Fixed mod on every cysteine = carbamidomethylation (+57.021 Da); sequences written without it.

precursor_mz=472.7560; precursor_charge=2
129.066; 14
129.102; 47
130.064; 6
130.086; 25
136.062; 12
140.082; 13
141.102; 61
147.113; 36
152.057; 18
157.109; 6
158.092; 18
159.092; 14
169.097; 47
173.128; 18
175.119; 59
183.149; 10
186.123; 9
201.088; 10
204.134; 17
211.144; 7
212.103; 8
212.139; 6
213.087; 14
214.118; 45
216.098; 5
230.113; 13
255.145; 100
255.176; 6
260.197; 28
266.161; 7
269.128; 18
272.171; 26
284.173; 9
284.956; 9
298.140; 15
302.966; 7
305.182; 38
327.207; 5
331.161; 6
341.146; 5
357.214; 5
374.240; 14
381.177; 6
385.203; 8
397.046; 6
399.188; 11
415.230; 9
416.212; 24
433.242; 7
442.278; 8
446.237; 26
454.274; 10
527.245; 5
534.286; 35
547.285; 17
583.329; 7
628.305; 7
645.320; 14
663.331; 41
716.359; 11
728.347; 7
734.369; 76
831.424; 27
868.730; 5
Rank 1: IPAETQTGK
Confidence: 0.99
Molecular formula: C40H69N11O15; Precursor error: -0.0 ppm; Backbone bonds with an ion: 8 of 8; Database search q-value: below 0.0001; From protein: Chaperone protein DnaJ (dnaJ, B4F2V6); Residues: 295-303; Order not shown by the fragments: none
Annotation: 147.113 (y1), 204.134 (y2), 305.182 (y3), 433.242 (y4), 534.286 (y5), 663.331 (y6), 734.369 (y7), 831.424 (y8), 416.212 (y8++), 211.144 (b2), 129.102 (y1-H2O), 130.086 (y1-NH3), 186.123 (y2-H2O), 415.230 (y4-H2O), 645.320 (y6-H2O), 716.359 (y7-H2O), 183.149 (a2), 298.140 (internal-PAE), 331.161 (internal-TQT), 399.188 (internal-PAET), 527.245 (internal-PAETQ)

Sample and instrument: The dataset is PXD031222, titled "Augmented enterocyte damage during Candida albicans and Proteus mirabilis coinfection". Species in the dataset: Candida albicans and Proteus mirabilis HI4320. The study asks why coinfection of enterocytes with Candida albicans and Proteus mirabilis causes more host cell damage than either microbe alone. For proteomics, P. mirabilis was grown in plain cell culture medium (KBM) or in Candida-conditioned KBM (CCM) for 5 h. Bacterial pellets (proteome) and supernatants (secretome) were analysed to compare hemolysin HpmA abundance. Sample conditions: strain: HI4320; medium: KBM cell culture medium; treatment: none (unconditioned medium); time: 5 h. Enzyme: trypsin. Instrument for these spectra: Q Exactive HF.